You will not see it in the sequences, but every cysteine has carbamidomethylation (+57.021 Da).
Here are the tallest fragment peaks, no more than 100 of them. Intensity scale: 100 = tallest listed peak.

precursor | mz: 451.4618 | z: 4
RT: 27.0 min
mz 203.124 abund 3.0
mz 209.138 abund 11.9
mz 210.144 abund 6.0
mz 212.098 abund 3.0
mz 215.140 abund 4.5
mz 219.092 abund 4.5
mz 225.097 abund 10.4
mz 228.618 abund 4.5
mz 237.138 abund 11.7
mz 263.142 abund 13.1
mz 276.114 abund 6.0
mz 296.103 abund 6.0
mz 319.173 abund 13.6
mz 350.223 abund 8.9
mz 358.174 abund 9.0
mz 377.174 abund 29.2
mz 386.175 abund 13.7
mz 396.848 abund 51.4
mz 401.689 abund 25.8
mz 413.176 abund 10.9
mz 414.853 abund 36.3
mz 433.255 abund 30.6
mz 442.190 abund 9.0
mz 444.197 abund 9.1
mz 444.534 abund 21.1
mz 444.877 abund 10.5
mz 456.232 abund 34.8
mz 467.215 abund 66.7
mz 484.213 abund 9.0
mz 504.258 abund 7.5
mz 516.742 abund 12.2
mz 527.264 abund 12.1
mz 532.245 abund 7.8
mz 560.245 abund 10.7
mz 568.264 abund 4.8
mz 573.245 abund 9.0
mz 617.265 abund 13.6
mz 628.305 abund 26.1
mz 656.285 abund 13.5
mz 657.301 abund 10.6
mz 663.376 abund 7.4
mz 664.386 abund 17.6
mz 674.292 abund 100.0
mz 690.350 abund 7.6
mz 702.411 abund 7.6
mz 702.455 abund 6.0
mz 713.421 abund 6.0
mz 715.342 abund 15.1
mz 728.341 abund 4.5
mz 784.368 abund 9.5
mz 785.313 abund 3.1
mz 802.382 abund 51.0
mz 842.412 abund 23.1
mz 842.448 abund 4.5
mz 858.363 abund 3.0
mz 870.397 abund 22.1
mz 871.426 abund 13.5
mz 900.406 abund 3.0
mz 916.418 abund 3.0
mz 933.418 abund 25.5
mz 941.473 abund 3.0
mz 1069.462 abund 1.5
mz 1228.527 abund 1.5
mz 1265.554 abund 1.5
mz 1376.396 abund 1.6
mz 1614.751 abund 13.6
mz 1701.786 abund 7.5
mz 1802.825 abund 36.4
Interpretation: TSSHFGGPVMSSTAHGSR (0.99)
Mods: none
Calculated monoisotopic mass: 1801.8166 Da
Precursor mass error: +0.8 ppm
Share of listed intensity explained: 62%
Cleavages seen: 15 of 17
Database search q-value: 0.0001
Observed mass: 1801.818 Da
Order taken from the database: G16-R18
Peak annotations: internal SH (225.10), y_4²⁺ (228.62), b_3 (276.11), y_3 (319.17), y_7²⁺ (358.17), b_8-H2O²⁺ (377.17), b_8²⁺ (386.18), y_8²⁺ (401.69), b_4 (413.18), y_4 (456.23), y_9²⁺ (467.22), y_10²⁺ (516.74), y_5 (527.26), b_5 (560.25), b_6 (617.27), y_6 (628.31), b_7-H2O (656.29), b_7 (674.29), y_7 (715.34), y_8-H2O (784.37), y_8 (802.38), a_9 (842.41), b_9 (870.40), y_9 (933.42), y_16 (1614.75), y_17 (1701.79), p (1802.83)

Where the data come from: The biological source of the sample is Oncorhynchus mykiss. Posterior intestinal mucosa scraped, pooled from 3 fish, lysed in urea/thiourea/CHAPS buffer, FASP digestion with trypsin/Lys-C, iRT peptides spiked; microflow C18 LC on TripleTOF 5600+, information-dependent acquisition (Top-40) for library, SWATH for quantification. Experimental condition: material: posterior intestinal mucosa; treatment: mock exposure (sterile tryptic soya broth); time: 3 days post exposure; extract: FASP tryptic digest. The protease used was trypsin. Measured on TripleTOF 5600.